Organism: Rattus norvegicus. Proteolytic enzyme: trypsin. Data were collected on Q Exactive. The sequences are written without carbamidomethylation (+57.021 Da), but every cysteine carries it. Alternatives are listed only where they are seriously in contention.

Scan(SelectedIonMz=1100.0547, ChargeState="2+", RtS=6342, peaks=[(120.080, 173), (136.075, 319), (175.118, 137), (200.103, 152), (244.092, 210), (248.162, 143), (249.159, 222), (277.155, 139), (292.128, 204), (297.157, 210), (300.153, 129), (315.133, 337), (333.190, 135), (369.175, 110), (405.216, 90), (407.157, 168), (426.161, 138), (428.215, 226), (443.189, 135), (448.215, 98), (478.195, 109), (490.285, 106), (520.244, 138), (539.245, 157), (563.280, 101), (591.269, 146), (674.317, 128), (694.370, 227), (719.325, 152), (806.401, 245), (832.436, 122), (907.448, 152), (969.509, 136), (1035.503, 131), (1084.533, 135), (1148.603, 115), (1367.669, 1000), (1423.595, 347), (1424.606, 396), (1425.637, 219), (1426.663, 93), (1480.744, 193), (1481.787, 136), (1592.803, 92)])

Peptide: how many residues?
The peptide is 19 residues long.

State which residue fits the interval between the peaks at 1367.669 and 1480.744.
Gap 113.075: leucine or isoleucine (L/I), residue mass 113.084.

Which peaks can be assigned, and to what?
y12 1367.669, QDA internal 315.133, immonium Y 136.075, y6 694.370, DAQL internal 428.215, a2 249.159, QD internal 244.092, YQ internal 292.128, y13 1480.744, immonium F 120.080, YQD internal 407.157, b6 719.325, AQ internal 200.103, b5 591.269, y2 248.162, b2 277.155, b4 520.244, y8 969.509, y9 1084.533, QDAQ internal 443.189, PSVDFQ internal 674.317, b7 832.436, YQDA internal 478.195, y4 490.285, a5 563.280, b3 405.216

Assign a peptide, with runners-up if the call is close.
LYQDAQLPSVDFQGFLETK (0.99)